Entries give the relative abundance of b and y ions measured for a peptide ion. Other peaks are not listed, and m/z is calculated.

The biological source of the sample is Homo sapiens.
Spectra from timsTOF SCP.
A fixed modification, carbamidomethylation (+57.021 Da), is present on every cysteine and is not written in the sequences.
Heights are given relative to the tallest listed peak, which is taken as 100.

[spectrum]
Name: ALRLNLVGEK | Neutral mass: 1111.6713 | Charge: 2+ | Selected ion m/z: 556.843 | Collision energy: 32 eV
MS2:
[276.155, 46.2] <y2+>; [333.177, 100.0] <y3+>; [432.245, 33.2] <y4+>; [568.357, 33.7] <b5+>; [681.441, 37.2] <b6+>; [772.456, 12.6] <y7+>; [780.509, 22.1] <b7+>; [837.531, 58.3] <b8+>;
[966.573, 31.2] <b9+>

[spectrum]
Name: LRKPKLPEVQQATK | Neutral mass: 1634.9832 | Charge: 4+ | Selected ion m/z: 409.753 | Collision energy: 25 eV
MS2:
[248.160, 76.7] <y2+>; [319.198, 99.4] <y3+>; [368.763, 58.7] <b6++>; [417.290, 100.0] <b7++>; [447.256, 65.3] <y4+>; [481.811, 86.8] <b8++>; [531.345, 44.9] <b9++>; [571.332, 5.4] <y10++>;
[575.315, 46.1] <y5+>; [595.374, 59.9] <b10++>; [623.435, 49.7] <b5+>; [736.519, 38.9] <b6+>

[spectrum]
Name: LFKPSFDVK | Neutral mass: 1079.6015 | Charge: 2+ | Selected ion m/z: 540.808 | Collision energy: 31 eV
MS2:
[246.181, 57.9] <y2+>; [261.160, 66.7] <b2+>; [361.208, 59.7] <y3+>; [389.255, 64.9] <b3+>; [595.309, 58.8] <y5+>; [692.361, 100.0] <y6+>; [820.456, 58.8] <y7+>; [835.435, 50.0] <b7+>

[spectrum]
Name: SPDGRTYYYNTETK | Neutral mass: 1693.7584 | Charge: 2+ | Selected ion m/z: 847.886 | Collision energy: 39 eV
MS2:
[248.160, 72.0] <y2+>; [478.251, 66.0] <y4+>; [592.294, 95.0] <y5+>; [755.357, 11.0] <y6+>; [777.353, 98.0] <b7+>; [940.416, 100.0] <b8+>; [1103.479, 85.0] <b9+>; [1548.660, 44.0] <b13+>

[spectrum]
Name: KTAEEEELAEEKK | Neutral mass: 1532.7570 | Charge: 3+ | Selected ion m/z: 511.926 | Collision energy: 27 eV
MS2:
[302.669, 40.8] <y5++>; [359.211, 53.3] <y6++>; [404.250, 50.0] <y3+>; [423.732, 33.7] <y7++>; [501.243, 100.0] <b9++>; [533.293, 6.0] <y4+>; [552.775, 85.9] <y9++>; [559.272, 91.3] <b5+>;
[604.330, 88.0] <y5+>; [617.296, 20.1] <y10++>; [652.814, 36.4] <y11++>; [688.315, 78.3] <b6+>; [694.333, 9.8] <b12++>; [703.338, 32.6] <y12++>; [717.414, 29.3] <y6+>; [817.357, 46.2] <b7+>;
[846.457, 34.2] <y7+>; [930.441, 33.2] <b8+>; [975.499, 34.2] <y8+>

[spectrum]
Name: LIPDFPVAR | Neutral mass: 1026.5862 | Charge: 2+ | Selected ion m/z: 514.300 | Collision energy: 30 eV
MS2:
[345.224, 87.2] <y3+>; [442.277, 81.0] <y4+>; [589.346, 92.2] <y5+>; [704.373, 51.4] <y6+>; [801.425, 100.0] <y7+>